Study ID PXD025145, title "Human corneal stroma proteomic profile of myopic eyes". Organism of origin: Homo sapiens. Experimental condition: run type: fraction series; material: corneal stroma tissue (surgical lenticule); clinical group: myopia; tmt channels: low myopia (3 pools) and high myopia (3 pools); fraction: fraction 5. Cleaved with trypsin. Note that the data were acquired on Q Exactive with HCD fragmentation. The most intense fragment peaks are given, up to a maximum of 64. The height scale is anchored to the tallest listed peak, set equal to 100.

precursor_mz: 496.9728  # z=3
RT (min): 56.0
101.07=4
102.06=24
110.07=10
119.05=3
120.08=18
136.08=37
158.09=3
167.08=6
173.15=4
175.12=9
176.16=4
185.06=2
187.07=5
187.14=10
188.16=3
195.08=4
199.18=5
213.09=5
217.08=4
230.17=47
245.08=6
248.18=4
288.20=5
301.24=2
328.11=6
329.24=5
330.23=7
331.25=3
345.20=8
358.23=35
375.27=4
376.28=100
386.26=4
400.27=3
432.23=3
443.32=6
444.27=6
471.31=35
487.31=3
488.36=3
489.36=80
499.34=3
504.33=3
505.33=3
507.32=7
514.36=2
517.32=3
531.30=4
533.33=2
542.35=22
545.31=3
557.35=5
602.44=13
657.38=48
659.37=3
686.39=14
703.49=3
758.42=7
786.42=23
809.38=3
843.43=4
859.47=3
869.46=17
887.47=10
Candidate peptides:
1. [TMT6plex]-QLADETLLK[TMT6plex] (prob. 99%)
Modified residues: a TMT 6/10/11-plex tag on the N-terminus and a TMT 6/10/11-plex tag on K9
Formula: C61[13C]8H119N13[15N]2O20
Monoisotopic mass: 1487.8965 Da
Bond coverage: 8 of 8
Taxon: Homo sapiens
Precursor neutral mass: 1487.897 Da
Order not shown by the fragments: none
Peak annotations:
Imm-Q	101.07
Imm-E	102.06
int(AD)	187.07
int(DE-28)	217.08
whole tag	230.17
int(DE)	245.08
a1	330.23
b1	358.23
y1	376.28
a2	443.32
b2	471.31
y2	489.36
a3	514.36
b3	542.35
y3	602.44
b4	657.38
y4	703.49
a5	758.42
b5	786.42
a6	859.47
b6-18	869.46
b6	887.47